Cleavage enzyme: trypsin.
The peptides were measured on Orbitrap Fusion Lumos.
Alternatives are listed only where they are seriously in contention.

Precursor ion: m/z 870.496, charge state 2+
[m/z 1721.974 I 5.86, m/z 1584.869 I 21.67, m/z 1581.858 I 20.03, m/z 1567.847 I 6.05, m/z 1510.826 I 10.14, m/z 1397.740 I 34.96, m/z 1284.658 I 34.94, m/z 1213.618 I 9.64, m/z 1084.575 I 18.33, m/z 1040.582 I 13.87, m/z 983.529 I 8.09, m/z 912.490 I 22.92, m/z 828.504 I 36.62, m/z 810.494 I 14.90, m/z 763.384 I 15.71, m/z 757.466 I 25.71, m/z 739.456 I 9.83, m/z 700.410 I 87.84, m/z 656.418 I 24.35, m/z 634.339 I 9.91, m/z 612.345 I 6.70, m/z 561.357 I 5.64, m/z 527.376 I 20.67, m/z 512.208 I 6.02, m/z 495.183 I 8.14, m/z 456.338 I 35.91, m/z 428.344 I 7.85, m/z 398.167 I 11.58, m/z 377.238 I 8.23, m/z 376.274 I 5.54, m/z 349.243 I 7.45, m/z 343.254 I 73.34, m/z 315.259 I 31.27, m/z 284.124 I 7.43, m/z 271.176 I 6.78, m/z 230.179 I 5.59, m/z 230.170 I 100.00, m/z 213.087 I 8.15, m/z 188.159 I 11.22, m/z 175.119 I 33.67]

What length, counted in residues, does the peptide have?
Peptide length = 14 residues.

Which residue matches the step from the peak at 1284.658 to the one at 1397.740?
A residue mass of 113.084, that of leucine or isoleucine (L/I), matches the observed gap of 113.082.

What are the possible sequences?
(+229.16)-LIAETAPDANNLLR (near certain, 99%)

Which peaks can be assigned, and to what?
175.119 → y1
700.410 → y6
912.490 → y8
983.529 → y9
1084.575 → y10
1213.618 → y11
1284.658 → y12
1397.740 → y13
343.254 → b1
456.338 → b2
527.376 → b3
656.418 → b4
757.466 → b5
828.504 → b6
1040.582 → b8
271.176 → y2-NH3
612.345 → y5-NH3
739.456 → b5-H2O
810.494 → b6-H2O
315.259 → a1
428.344 → a2
213.087 → internal-PD
284.124 → internal-APD
398.167 → internal-PDAN
512.208 → internal-PDANN
230.170 → intact tag

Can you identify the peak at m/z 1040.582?
The ion observed at m/z 1040.582 is b8. It represents the first 8 residues (LIAETAPD), charge 1+.